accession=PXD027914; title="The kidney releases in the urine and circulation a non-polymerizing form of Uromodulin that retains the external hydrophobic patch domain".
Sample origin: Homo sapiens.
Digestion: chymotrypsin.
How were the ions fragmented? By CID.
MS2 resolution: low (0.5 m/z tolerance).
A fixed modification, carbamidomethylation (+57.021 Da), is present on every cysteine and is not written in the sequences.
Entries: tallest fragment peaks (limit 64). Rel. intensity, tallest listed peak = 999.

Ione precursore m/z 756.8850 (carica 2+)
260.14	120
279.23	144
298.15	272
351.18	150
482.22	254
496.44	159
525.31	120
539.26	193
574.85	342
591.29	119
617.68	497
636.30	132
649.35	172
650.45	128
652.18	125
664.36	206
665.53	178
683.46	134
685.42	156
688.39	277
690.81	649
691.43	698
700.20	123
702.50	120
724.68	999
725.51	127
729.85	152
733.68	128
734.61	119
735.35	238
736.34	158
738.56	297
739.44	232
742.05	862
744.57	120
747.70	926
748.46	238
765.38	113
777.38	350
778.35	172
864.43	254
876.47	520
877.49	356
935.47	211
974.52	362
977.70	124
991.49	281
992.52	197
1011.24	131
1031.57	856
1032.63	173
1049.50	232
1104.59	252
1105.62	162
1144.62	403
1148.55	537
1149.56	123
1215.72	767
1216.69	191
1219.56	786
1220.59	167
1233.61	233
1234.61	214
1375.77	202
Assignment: HCALGPEVANVAKF (high, 99%)
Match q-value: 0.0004
Organism: Homo sapiens
Neutral mass: 1511.755 Da
Stretches of unproven order: K13-F14
Assigned peaks:
260.14	120 <?>
279.23	144 <?>
298.15	272 <b_2>
351.18	150 <b_3-H2O>
482.22	254 <b_4>
496.44	159 <?>
525.31	120 <b_10++>
539.26	193 <b_5>
574.85	342 <b_11++>
591.29	119 <?>
617.68	497 <?>
636.30	132 <b_6>
649.35	172 <y_6>
650.45	128 <?>
652.18	125 <?>
664.36	206 <?>
665.53	178 <?>
683.46	134 <?>
685.42	156 <?>
688.39	277 <y_13++>
690.81	649 <?>
691.43	698 <?>
700.20	123 <?>
702.50	120 <?>
724.68	999 <?>
725.51	127 <?>
729.85	152 <?>
733.68	128 <?>
734.61	119 <?>
735.35	238 <?>
736.34	158 <?>
738.56	297 <?>
739.44	232 <?>
742.05	862 <?>
744.57	120 <?>
747.70	926 <p-H2O++>
748.46	238 <?>
765.38	113 <b_7>
777.38	350 <?>
778.35	172 <?>
864.43	254 <b_8>
876.47	520 <?>
877.49	356 <y_8>
935.47	211 <b_9>
974.52	362 <y_9>
977.70	124 <?>
991.49	281 <?>
992.52	197 <?>
1011.24	131 <?>
1031.57	856 <y_10>
1032.63	173 <y_10 M+1>
1049.50	232 <b_10>
1104.59	252 <?>
1105.62	162 <?>
1144.62	403 <y_11>
1148.55	537 <b_11>
1149.56	123 <b_11 M+1>
1215.72	767 <y_12>
1216.69	191 <y_12 M+1>
1219.56	786 <b_12>
1220.59	167 <b_12 M+1>
1233.61	233 <?>
1234.61	214 <?>
1375.77	202 <y_13>